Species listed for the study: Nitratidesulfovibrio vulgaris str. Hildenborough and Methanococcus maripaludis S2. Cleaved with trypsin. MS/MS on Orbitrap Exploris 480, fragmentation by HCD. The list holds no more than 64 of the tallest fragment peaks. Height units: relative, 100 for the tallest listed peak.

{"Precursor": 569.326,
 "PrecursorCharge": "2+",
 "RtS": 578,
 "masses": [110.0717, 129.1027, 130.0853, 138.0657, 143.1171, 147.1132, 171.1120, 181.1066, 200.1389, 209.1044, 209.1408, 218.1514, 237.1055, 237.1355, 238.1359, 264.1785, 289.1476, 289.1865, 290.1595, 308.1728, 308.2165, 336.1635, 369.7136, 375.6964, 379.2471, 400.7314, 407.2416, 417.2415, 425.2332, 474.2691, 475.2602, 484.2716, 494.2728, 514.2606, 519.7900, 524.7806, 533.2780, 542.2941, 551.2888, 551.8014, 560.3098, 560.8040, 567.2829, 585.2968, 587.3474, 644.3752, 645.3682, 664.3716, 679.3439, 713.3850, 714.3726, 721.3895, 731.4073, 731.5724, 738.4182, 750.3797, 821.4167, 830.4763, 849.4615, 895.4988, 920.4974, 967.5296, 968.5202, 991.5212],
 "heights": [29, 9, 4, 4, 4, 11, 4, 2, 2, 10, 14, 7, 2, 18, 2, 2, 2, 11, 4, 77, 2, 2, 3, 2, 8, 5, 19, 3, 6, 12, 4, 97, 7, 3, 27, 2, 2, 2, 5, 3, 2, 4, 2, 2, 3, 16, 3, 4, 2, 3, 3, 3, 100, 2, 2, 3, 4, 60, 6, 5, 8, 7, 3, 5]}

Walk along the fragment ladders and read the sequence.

The neutral mass calculated from the precursor m/z 569.326 and charge 2+ is 1136.637 Da.

The y series is read from the C-terminus and starts from water plus a proton (19.018):
y1 147.1132: +128.0954 = K
y2 218.1514: +71.0382 = A
y3 289.1865: +71.0351 = A
y5 474.2691: +185.0826 = a gap that may be A + N, or G + Q (this step gives no order)
y6 587.3474: +113.0783 = L/I
y7 644.3752: +57.0278 = G
y8 731.4073: +87.0321 = S
y9 830.4763: +99.0690 = V
y10 967.5296: +137.0533 = H
From the final y ion to the whole peptide (MH+): 170.12 = a gap that may be A + V, or G + L/I (this step gives no order)

Reading the b ions from the N-terminus, with a proton (1.007) as the start:
b2 171.1120: +170.1047 = a gap that may be A + V, or G + L/I (this step gives no order)
b3 308.1728: +137.0608 = H
b4 407.2416: +99.0688 = V
b5 494.2728: +87.0312 = S
b? 849.4615: +355.1887 = a stretch that the mass alone does not identify
b? 920.4974: +71.0359 = A
Gap between the last b ion and the whole peptide (MH+, less water): 199.14 = a gap that may be A + K (this step gives no order)

Reading, N- to C-terminus: <170.1047>HVSGL<185.0826>AAK (unresolved stretches are given as masses). L is written for L/I.

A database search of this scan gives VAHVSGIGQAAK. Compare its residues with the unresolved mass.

Gap 170.1047 -> VA (170.106)
Gap 185.0826 -> GQ (185.080)
Calculated mass 1136.630 Da; observed 1136.637 Da.

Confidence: 99%
Identified fragments:
| m/z | ion |
|---|---|
| 147.11 | y(1) |
| 218.15 | y(2) |
| 289.19 | y(3) |
| 474.27 | y(5) |
| 587.35 | y(6) |
| 644.38 | y(7) |
| 731.41 | y(8) |
| 830.48 | y(9) |
| 967.53 | y(10) |
| 484.27 | y(10) 2+ |
| 519.79 | y(11) 2+ |
| 171.11 | b(2) |
| 308.17 | b(3) |
| 407.24 | b(4) |
| 494.27 | b(5) |
| 849.46 | b(9) |
| 425.23 | b(9) 2+ |
| 920.50 | b(10) |
| 129.10 | y(1)-H2O |
| 130.09 | y(1)-NH3 |
| 200.14 | y(2)-H2O |
| 714.37 | y(8)-NH3 |
| 475.26 | y(10)-H2O 2+ |
| 290.16 | b(3)-H2O |
| 143.12 | a(2) |
| 379.25 | a(4) |
| 209.10 | internal AH |
| 209.14 | internal HV-CO |
| 237.14 | internal HV |
| 110.07 | imm H |